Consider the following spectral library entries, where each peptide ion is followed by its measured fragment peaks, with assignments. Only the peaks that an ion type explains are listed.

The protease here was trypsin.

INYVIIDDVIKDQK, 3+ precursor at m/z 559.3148
129.10,1.00 y1-H2O
130.09,0.33 y1-NH3
136.08,1.00 imm(Y)
147.11,0.49 y1
200.14,0.23 a2
211.11,0.19 b2-NH3
228.13,0.65 b2
257.16,0.16 y2-H2O
258.14,0.27 y2-NH3
275.17,0.22 y2
377.18,0.28 int. NYV
390.20,0.14 y3
391.20,0.20 b3
518.30,0.19 y4
537.30,0.22 y9²⁺
593.84,0.41 y10²⁺
631.38,0.19 y5
643.38,0.22 y11²⁺
960.50,0.49 y8
1073.59,0.31 y9
1186.67,0.24 y10
How sure: 0.99

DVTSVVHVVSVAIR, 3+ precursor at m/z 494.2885
110.07,0.12 imm(H)
143.12,0.11 int. VA-CO
157.13,0.06 int. AI-CO
171.11,0.04 int. VA
173.13,0.04 int. VT-CO
175.12,0.11 y1
183.11,0.03 int. VT-H2O
185.13,0.03 int. AI
187.11,1.00 a2
189.09,0.04 int. TS
201.12,0.09 int. VT
209.14,0.04 int. VH-CO
215.10,0.19 b2
237.14,0.13 int. VH
288.16,0.08 a3
336.20,0.04 int. VVH
359.24,0.04 y3
360.69,0.03 b7-H2O²⁺
387.22,0.03 int. VTSV
440.77,0.20 y8²⁺
490.31,0.08 y9²⁺
539.84,0.04 y10²⁺
545.34,0.14 y5
583.36,0.09 y11²⁺
624.87,0.03 y12-H2O²⁺
627.38,0.03 y6-NH3
633.88,0.30 y12²⁺
644.41,0.27 y6
743.48,0.22 y7
880.54,0.20 y8
979.60,0.05 y9
How sure: 0.99

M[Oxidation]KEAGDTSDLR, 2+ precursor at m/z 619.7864
86.10,0.19 imm(L/I)
158.09,0.04 y1-NH3
175.12,0.43 y1
212.14,0.43 b2-CH4SO
276.14,0.46 b2
288.20,1.00 y2
341.18,0.17 b3-CH4SO
387.17,0.05 b3-H2O
405.18,0.29 b3
546.27,0.07 y10²⁺
587.79,0.29 precursor-CH4SO²⁺
591.31,0.31 y5
610.77,0.06 precursor-H2O²⁺
611.28,0.19 precursor-NH3²⁺
648.26,0.05 b6
706.33,0.06 y6
763.36,0.35 y7
834.40,0.80 y8
887.37,0.06 b9-CH4SO
945.42,0.19 y9-H2O
951.37,0.19 b9
963.44,0.81 y9
How sure: 0.99